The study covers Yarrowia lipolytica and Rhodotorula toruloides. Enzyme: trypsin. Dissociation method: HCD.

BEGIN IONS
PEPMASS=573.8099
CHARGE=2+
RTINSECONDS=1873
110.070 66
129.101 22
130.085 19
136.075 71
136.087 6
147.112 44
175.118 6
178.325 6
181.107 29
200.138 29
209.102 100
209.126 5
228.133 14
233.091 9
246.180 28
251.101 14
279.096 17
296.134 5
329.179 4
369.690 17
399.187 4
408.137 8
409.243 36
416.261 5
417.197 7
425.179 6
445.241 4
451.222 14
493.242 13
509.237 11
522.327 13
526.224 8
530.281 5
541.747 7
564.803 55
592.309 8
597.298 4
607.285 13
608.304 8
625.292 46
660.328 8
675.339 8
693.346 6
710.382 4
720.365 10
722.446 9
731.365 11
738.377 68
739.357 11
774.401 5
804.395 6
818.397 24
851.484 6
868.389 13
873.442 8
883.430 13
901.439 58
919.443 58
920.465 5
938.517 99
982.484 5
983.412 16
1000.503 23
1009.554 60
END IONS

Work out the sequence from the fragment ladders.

The uncharged mass of the precursor at m/z 573.8099 (2+) is 1145.605 Da.

In the y series, reading runs from the C-terminus and begins at water plus a proton (19.018):
y1 147.112: +128.094 = K
y2 246.180: +99.068 = V
y3 409.243: +163.063 = Y
y4 522.327: +113.084 = L/I
y6 722.446: +200.119 = a gap that fits L/I + S, or T + V (order open)
y7 851.484: +129.038 = E
y8 938.517: +87.033 = S
y9 1009.554: +71.037 = A
From the last y ion to the intact peptide (MH+): 137.06 = H

b ions read from the N-terminal end; the starting point is a proton (1.007):
b2 209.102: +208.095 = a gap that fits A + H (order open)
b3 296.134: +87.032 = S
b4 425.179: +129.045 = E
b5 526.224: +101.045 = T
b6 625.292: +99.068 = V
b7 738.377: +113.085 = L/I
b8 901.439: +163.062 = Y
b9 1000.503: +99.064 = V
Going from the last b ion to the whole peptide (MH+ minus water): 128.10 = K

So the match is HASETVIYVK, and its mass works out to 1145.608 Da. The ladders do not distinguish L from I.

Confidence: 99%
Fragment assignments: 209.10 = b2 | 938.52 = y8 | 136.08 = immonium Y | 738.38 = b7 | 110.07 = immonium H | 1009.55 = y9 | 901.44 = b8 | 564.80 = precursor-H2O++ | 625.29 = b6 | 147.11 = y1 | 409.24 = y3 | 181.11 = a2 | 246.18 = y2 | 1000.50 = b9 | 129.10 = y1-H2O | 130.09 = y1-NH3 | 369.69 = b7++ | 451.22 = b8++ | 607.29 = b6-H2O | 522.33 = y4 | 883.43 = b8-H2O | 720.37 = b7-H2O | 722.45 = y6 | 526.22 = b5 | 873.44 = a8 | 417.20 = int SETV | 425.18 = b4 | 851.48 = y7 | 296.13 = b3 | 597.30 = a6 | 710.38 = a7
Apparently also in the isolation window: YDEM[Oxidation]VSQMK/2 at m/z 573.74, with 279.10 = b2 | 408.14 = b3 | 493.24 = y4 | 592.31 = y5 | 868.39 = y7 | 983.41 = y8